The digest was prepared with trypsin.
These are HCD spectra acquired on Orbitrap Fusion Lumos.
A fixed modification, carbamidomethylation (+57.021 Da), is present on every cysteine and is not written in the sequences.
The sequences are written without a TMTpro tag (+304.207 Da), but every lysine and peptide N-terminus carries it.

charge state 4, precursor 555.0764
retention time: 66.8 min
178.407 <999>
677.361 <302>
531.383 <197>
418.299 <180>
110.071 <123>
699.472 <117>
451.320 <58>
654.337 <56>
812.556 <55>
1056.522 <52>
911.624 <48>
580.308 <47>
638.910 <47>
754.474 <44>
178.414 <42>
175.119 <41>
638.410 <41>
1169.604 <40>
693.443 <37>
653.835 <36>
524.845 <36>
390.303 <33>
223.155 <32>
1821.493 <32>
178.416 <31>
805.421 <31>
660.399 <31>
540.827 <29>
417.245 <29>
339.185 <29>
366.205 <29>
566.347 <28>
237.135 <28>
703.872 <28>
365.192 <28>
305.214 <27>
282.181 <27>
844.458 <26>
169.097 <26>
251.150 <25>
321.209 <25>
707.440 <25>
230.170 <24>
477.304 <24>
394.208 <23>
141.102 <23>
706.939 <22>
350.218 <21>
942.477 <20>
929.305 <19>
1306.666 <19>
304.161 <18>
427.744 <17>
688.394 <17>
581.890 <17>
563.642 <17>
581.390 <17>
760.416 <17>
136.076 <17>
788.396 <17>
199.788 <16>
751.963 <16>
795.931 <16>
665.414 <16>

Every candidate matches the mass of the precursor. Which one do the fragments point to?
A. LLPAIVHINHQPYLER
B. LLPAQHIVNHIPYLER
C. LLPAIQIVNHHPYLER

Selected: A, LLPAIVHINHQPYLER. Count the b and y ions that match: 21 for A, 9 for B and 10 for C.

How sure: 99%
Matched peaks: imm H 110.071, imm Y 136.076, internal-PA-CO 141.102, internal-PA 169.097, y1 175.119, internal-HI-CO 223.155, internal-VH 237.135, internal-HI 251.150, internal-LPA 282.181, y2 304.161, cleaved tag 305.214, y5^2 339.185, internal-IVH 350.218, internal-HIN 365.192, a1 390.303, y6-H2O^2 394.208, y3 417.245, b1 418.299, b7^2 524.845, b2 531.383, y4 580.308, b8^2 581.390, b8^2+i 581.890, b9^2 638.410, b9^2+i 638.910, y10^2 653.835, y10^2+i 654.337, y5 677.361, b4 699.472, b10^2 706.939, b10^2+i 707.440, y6-NH3 788.396, y6 805.421, b5 812.556, b6 911.624, y7 942.477, y8 1056.522, y9 1169.604, y10 1306.666